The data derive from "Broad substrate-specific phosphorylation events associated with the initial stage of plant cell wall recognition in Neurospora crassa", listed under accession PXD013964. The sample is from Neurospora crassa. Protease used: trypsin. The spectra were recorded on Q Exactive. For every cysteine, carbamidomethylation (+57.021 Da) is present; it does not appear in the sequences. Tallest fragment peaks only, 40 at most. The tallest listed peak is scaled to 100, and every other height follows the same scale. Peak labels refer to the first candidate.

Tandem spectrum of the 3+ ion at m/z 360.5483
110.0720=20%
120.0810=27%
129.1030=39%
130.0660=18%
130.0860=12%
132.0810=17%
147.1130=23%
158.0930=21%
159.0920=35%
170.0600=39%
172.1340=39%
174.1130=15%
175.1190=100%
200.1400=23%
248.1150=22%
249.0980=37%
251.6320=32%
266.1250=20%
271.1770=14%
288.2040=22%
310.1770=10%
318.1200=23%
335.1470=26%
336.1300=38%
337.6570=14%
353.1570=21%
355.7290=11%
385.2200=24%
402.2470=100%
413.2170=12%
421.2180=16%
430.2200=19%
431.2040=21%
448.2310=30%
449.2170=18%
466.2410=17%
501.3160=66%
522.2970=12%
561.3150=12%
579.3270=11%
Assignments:
m/z 110.0720: imm(H)
m/z 158.0930: y1-NH3
m/z 175.1190: y1
m/z 248.1150: b2-H2O
m/z 249.0980: b2-NH3
m/z 266.1250: b2
m/z 271.1770: y2-NH3
m/z 288.2040: y2
m/z 335.1470: b3-H2O
m/z 336.1300: b3-NH3
m/z 353.1570: b3
m/z 355.7290: y6-NH3 2+
m/z 385.2200: y3-NH3
m/z 402.2470: y3
m/z 448.2310: b4-H2O
m/z 449.2170: b4-NH3
m/z 466.2410: b4
m/z 501.3160: y4
m/z 561.3150: b5-H2O
m/z 579.3270: b5
First choice: QHSLLVNLR
Probability: 0.99
Mods: none
Calculated mass: 1078.6247 Da
Mass error: -1.5 ppm
Matched intensity: 59%
Source protein: Small ribosomal subunit protein bS1m (mrp51, A7UWX2)
Protein positions: 276-284
Species: Neurospora crassa
Precursor neutral mass: 1078.623 Da
Residues whose order the peaks leave open: Q1-H2